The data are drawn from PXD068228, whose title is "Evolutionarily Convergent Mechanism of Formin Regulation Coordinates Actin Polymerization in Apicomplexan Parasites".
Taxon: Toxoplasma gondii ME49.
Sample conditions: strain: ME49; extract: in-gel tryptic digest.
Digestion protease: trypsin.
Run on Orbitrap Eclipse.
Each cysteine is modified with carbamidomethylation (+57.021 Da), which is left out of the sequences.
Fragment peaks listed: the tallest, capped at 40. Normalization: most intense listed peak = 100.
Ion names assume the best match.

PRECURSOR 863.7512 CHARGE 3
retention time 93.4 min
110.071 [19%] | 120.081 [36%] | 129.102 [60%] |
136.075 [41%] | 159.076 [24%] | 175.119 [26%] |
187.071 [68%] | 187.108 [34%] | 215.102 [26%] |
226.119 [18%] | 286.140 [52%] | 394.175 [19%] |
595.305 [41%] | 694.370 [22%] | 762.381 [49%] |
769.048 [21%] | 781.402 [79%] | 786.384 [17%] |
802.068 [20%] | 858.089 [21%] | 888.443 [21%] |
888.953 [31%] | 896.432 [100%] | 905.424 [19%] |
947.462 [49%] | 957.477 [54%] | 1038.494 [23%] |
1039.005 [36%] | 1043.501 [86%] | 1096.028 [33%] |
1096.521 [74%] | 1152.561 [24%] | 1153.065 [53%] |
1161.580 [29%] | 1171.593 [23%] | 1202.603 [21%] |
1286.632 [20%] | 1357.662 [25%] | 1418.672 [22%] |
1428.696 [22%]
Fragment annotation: y(1) +R 175.119, y(4) +FIC 595.305, y(5) +V 694.370, y(6) +S 781.402, y(7) +D 896.432, y(8) +F 1043.501, y(9) +K 1171.593, y(10) +D 1286.632, y(11) +A 1357.662, y(12) +A 1428.696, y(15)^2+ +TFV 888.443, y(17)^2+ +YH 1038.494, y(18)^2+ +D 1096.028, y(19)^2+ +L 1152.561, b(2) +GE 187.071, b(3) +V 286.140, b(13) 1418.672, a(2) 159.076, precursor-NH3^3+ 858.089, internal SV 187.108, immonium H 110.071, immonium F 120.081, immonium Y 136.075, y(18)^2+ 13C 1096.521, y(19)^2+ 13C 1153.065
Interpretation: GEVLDYHTFVAADKFDSVFICR, probability 0.99
PTMs: only the fixed ones
Chemical formula: C118H173N29O35S
Calculated monoisotopic mass: 2588.2370 Da
Bonds covered: 15 of 21
Organism: Toxoplasma gondii
Measured neutral mass: 2588.232 Da
Order not fixed by the main ion series: G1-E2, Y6-H7, T8-V10, F19-C21